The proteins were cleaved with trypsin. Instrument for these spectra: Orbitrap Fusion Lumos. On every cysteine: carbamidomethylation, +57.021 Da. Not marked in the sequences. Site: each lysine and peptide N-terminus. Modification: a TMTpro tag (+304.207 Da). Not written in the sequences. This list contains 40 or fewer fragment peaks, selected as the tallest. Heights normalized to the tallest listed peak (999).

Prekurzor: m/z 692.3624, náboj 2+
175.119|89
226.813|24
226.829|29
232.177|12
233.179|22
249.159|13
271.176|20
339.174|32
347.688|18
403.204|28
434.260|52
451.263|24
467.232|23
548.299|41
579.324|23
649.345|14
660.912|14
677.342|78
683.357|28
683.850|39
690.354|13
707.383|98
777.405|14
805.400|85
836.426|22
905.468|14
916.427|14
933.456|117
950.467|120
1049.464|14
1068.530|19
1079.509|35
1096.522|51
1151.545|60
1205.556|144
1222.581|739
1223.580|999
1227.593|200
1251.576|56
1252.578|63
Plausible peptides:
1) ENEQQYIR, 99%
PTMs: only the fixed ones
Mass error: -0.9 ppm
Matched intensity: 28%
Measured neutral mass: 1382.710 Da
Stretches of unproven order: none
Explained peaks:
- 175.119: y1
- 271.176: y2-NH3
- 434.260: b1
- 451.263: y3
- 548.299: b2
- 579.324: y4
- 649.345: a3
- 677.342: b3
- 683.357: prec-H2O^2+
- 683.850: prec-NH3^2+
- 690.354: y5-NH3
- 707.383: y5
- 777.405: a4
- 805.400: b4
- 836.426: y6
- 905.468: a5
- 916.427: b5-NH3
- 933.456: b5
- 950.467: y7
- 1068.530: a6
- 1096.522: b6